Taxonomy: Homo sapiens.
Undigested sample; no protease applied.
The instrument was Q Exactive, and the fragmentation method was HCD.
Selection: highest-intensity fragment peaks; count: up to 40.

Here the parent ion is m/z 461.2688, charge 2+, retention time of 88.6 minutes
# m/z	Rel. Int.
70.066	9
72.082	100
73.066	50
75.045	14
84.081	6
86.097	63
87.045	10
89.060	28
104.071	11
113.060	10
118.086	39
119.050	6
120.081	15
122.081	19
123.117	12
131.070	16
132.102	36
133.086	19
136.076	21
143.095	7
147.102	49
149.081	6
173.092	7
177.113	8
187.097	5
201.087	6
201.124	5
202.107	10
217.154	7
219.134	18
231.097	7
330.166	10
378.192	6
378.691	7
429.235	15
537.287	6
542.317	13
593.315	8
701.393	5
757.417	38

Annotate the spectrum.
y1 = 118.086 | y2 = 217.154 | b2 = 231.097 | b3 = 330.166 | b4 = 429.235 | b5 = 542.317 | immonium V = 72.082 | immonium L/I = 86.097 | immonium Y = 136.076

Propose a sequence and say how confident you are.
* TEVVIYVV (confidence 0.99)

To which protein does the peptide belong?
Nucleoporin p54 (NUP54, Q7Z3B4), residues 238 to 245.

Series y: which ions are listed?
y1 and y2.

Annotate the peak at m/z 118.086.
The m/z 118.086 peak is y1, meaning the last residue (V), charge 1+.

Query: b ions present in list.
b2, b3, b4 and b5.